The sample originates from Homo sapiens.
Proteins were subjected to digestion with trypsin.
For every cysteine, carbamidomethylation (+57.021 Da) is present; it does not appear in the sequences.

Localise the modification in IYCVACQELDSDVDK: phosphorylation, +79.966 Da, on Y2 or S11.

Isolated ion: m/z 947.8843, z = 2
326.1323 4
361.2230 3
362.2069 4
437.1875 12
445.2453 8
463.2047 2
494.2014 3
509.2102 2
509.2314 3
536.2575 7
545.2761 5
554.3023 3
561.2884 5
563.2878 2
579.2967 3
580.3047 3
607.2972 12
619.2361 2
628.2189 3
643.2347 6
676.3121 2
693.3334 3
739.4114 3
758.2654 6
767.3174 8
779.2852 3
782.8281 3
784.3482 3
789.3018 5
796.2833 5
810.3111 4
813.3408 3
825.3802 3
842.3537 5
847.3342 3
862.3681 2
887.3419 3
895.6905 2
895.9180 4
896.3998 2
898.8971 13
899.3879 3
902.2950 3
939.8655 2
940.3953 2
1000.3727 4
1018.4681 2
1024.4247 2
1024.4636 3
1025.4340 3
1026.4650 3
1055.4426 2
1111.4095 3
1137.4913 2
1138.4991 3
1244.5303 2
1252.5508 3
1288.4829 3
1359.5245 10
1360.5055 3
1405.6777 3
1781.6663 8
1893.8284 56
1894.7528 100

Evidence: b3 at 437.1875, b5 at 607.2972 and y11 at 1359.5245. Fits S11. Does not fit Y2. Site: S11. Peptide: IYCVACQELDS(ph)DVDK.

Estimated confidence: 99%
Interpreted peaks:
ion	m/z
b3	437.1875
b4	536.2575
a5	579.2967
b5	607.2972
y5	643.2347
y6	758.2654
b6	767.3174
y14-H3PO4(2+)	842.3537
prec-H3PO4(2+)	898.8971
y8	1000.3727
b8	1024.4247
y9-NH3	1111.4095
b9	1137.4913
b9 isotope	1138.4991
b10	1252.5508
y10	1288.4829
y11	1359.5245
y14	1781.6663